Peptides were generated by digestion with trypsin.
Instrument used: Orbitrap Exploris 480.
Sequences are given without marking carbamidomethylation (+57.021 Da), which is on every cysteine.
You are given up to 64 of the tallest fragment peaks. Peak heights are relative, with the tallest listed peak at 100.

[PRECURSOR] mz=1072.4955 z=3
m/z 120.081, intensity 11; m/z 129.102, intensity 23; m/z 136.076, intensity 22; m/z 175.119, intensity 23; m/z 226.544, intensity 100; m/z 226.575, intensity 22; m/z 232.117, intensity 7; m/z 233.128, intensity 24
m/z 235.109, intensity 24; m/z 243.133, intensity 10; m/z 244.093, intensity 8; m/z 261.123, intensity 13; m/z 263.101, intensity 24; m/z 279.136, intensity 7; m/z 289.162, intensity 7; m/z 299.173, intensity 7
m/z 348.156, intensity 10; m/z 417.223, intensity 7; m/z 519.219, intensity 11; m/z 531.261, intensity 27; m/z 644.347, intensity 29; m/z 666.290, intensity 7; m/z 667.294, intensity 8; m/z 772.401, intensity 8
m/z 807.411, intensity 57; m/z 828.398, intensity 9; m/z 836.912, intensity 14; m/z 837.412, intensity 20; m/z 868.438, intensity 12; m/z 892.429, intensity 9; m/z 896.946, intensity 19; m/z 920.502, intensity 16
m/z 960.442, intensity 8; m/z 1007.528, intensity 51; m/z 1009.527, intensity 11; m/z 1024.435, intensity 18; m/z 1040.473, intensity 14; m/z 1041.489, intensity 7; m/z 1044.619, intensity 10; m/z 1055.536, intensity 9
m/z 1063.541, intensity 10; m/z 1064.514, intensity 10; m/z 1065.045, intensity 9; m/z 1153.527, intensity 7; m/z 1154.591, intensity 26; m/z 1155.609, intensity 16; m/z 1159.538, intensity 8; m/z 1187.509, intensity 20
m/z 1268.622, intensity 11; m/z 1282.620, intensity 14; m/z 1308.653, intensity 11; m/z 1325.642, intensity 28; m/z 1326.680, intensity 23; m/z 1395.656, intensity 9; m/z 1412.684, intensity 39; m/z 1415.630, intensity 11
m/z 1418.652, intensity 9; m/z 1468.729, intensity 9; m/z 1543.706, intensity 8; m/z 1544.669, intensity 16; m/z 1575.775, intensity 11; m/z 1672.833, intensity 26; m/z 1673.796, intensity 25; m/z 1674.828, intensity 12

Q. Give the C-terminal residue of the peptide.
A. It is arginine (R).

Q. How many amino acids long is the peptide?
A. Residue count: 26.

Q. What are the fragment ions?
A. y_1 (175.119) | y_2 (289.162) | y_3 (417.223) | y_4 (531.261) | y_5 (644.347) | y_6 (807.411) | y_7 (920.502) | y_8 (1007.528) | y_9 (1154.591) | y_10 (1268.622) | y_11 (1325.642) | y_12 (1412.684) | y_13 (1575.775) | y_14 (1672.833) | y_14++ (836.912) | b_2 (263.101) | b_8 (1024.435) | b_9 (1187.509) | b_11 (1415.630) | y_11-NH3 (1308.653) | y_12-NH3 (1395.656) | y_14-NH3++ (828.398) | y_15-NH3++ (892.429) | y_21-H2O++ (1282.620) | a_2 (235.109) | int. PY-CO (233.128) | int. LE (243.133) | int. DQ (244.093) | int. PY (261.123) | int. PYS (348.156) | int. PYSGN (519.219) | int. PYSGNF (666.290) | F immonium (120.081) | Y immonium (136.076) | y_14++ iso1 (837.412)

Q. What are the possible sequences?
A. DFLEEKDM(+15.99)YIDQPYSGNFSLYLNQNR 99%

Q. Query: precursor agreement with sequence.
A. Calculated m/z 1072.4924 implies an error of +2.9 ppm.

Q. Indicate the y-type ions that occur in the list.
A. y1, y2, y3, y4, y5, y6, y7, y8, y9, y10, y11, y12, y13 and y14.

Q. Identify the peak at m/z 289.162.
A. The peak at m/z 289.162 is the ion y_2, which here means the last 2 residues (NR), charge 1+.

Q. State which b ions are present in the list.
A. b2, b8, b9 and b11.